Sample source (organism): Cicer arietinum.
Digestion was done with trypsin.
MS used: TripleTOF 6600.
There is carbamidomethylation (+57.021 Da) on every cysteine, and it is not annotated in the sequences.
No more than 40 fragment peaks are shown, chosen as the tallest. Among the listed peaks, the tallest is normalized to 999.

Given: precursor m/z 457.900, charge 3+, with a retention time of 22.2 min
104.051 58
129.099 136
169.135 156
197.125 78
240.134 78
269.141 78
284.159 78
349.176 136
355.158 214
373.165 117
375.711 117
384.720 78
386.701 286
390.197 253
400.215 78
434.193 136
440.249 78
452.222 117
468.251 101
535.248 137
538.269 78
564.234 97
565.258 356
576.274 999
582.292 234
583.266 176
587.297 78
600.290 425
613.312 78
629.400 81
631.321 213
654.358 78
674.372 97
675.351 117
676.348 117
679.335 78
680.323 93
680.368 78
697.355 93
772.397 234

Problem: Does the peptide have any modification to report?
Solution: No modification to report.

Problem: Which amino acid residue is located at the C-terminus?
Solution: Lysine, written K.

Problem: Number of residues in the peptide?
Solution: 11 residues long.

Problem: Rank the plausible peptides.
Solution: EKDLNPVWNEK (confident)

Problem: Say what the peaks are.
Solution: y3 at 390.20; y4 at 576.27; y5 at 675.35; y6 at 772.40; y6++ at 386.70; b3 at 373.17; b5 at 600.29; b6 at 697.36; b6++ at 349.18; y10-NH3++ at 613.31; b2-H2O at 240.13; b3-H2O at 355.16; b4-H2O at 468.25; b5-H2O at 582.29; b5-NH3 at 583.27; b6-H2O at 679.34; b6-NH3 at 680.32; precursor-NH3+++ at 452.22

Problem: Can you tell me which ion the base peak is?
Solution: m/z 576.274: y4, the last 4 residues (WNEK), charge 1+.

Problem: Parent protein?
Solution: LOW QUALITY PROTEIN: FT-interacting protein 7-like (LOC101513110, A0A3Q7Y2Y5), residues 44 to 54.

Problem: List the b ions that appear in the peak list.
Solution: b3, b5 and b6.

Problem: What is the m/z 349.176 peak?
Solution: That's b6++ at m/z 349.176, in other words the first 6 residues (EKDLNP), charge 2+.